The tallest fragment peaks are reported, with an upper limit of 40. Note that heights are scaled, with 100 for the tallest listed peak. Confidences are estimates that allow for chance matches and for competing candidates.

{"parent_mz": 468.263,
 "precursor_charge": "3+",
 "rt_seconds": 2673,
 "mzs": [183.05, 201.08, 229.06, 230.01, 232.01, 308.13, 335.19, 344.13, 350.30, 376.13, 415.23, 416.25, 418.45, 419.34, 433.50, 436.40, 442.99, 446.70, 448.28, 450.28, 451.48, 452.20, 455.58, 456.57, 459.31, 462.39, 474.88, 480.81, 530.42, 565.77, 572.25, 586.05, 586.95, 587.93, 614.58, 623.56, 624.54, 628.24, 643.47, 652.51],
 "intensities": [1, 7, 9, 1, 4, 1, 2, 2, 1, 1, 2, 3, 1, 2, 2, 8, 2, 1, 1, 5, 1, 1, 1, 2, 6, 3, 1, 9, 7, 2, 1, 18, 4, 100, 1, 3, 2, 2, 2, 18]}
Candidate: VEDVEALDRK(tmt) [99%]
PTMs: a TMT 6/10/11-plex tag on K10
Molecular formula: C57[13C]4H104N15[15N]O21
Calculated monoisotopic mass: 1401.7666 Da
Intensity explained: 70%
Protein: Glycogen phosphorylase, brain form (PYGB, P11216)
Protein positions: 716-725
Measured neutral mass: 1401.767 Da
Order not fixed by the main ion series: A6-D8, R9-K10
Ion assignments:
- y8^2+, 587.93
- y9^2+, 652.51
- b2, 229.06
- y6^2+, 480.81
- b8^2+, 436.40
- a2, 201.08
- y7^2+, 530.42
- precursor-H2O^3+, 462.39
- y5^2+, 416.25
- b3, 344.13
- b4, 442.99
- a4, 415.23

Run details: Material from Homo sapiens was analysed. Sample details: strain: SH-SY5Y; material: cell lysate; extract: streptavidin enrichment of probe-labelled proteins. enzyme=trypsin. The fragmentation method was CID, and the measurements were made on Orbitrap Fusion Lumos. Expect fragment mass errors of up to 0.5 m/z.